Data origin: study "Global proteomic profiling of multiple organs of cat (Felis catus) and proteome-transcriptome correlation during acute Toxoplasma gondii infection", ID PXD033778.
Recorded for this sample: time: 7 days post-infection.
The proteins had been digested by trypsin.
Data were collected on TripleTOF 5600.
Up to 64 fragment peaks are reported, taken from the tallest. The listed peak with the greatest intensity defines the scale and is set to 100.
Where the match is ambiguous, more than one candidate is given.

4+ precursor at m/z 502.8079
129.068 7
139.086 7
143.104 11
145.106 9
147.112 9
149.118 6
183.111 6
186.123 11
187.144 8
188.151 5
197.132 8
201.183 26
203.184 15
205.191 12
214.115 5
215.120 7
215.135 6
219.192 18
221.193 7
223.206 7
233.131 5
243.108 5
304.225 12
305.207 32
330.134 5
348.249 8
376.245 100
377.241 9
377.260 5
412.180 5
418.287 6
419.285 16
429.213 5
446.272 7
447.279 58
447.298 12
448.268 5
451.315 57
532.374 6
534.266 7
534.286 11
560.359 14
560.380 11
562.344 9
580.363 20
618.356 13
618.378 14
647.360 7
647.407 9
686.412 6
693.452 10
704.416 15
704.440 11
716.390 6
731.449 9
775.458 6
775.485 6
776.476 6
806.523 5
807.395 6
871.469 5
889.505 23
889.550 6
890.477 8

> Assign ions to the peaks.
y1 451.32, y2 580.36, y3 693.45, y4 806.52, y7(2+) 560.36, b1 376.25, b2 447.28, b3 560.38, b4 647.41, b5 704.42, b6 775.46, b7 889.51, y2-H2O 562.34, y5-H2O 889.55, b5-H2O 686.41, a1 348.25, a2 419.29, a3 532.37, internal GAN 243.11

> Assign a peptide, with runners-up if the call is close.
[iTRAQ8plex]-AALSGANVLTLIEK[iTRAQ8plex] [0.99]

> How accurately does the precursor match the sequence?
The calculated m/z comes out at 502.8120, for an error of -8.2 ppm.